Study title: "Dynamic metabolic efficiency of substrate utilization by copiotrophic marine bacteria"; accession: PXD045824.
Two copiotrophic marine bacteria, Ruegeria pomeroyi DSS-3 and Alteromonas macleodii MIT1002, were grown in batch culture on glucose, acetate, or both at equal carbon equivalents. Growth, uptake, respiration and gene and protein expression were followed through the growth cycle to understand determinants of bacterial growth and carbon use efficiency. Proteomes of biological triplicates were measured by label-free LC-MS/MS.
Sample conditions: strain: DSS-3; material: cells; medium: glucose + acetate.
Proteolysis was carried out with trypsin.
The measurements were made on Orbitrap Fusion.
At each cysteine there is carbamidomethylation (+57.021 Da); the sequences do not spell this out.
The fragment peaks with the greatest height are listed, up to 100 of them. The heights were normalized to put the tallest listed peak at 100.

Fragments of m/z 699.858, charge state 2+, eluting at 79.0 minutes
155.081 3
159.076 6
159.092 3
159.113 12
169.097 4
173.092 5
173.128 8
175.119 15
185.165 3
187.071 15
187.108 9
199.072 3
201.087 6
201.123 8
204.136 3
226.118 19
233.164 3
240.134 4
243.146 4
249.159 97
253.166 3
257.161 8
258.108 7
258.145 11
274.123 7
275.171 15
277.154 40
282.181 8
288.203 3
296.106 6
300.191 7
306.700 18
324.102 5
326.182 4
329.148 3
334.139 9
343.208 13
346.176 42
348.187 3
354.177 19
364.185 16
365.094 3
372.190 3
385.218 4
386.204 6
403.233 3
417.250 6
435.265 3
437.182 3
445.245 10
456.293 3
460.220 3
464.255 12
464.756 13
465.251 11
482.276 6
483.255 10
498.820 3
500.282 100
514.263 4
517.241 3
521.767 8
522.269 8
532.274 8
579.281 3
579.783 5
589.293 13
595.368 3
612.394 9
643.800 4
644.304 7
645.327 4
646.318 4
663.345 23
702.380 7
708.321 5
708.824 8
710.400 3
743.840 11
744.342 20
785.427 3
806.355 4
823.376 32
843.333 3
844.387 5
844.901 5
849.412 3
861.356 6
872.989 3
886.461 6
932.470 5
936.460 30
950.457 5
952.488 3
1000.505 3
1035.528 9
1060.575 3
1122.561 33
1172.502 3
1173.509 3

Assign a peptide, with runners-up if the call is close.
* YLSVICYPQQK (0.99)

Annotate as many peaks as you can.
internal SV-CO at 159.113, internal SV-H2O at 169.097, internal LS-CO at 173.128, internal SV at 187.108, internal LS at 201.123, internal PQ at 226.118, a2 at 249.159, y2-H2O at 257.161, y2-NH3 at 258.145, internal IC at 274.123, y2 at 275.171, b2 at 277.154, internal LSV-H2O at 282.181, internal CY-CO at 296.106, internal LSV at 300.191, internal CY at 324.102, b3-H2O at 346.176, internal PQQ at 354.177, b3 at 364.185, y3-H2O at 385.218, y3-NH3 at 386.204, y3 at 403.233, internal ICY at 437.182, b4-H2O at 445.245, y7-NH3++ at 460.220, y4-NH3 at 483.255, y4 at 500.282, internal YPQQ at 517.241, y5-NH3 at 646.318, y5 at 663.345, y6-NH3 at 806.355, y6 at 823.376, y7 at 936.460, y8 at 1035.528, y9 at 1122.561

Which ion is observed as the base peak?
The identity of the m/z 500.282 peak is y4: the last 4 residues (PQQK), charge 1+.

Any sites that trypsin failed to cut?
It has none.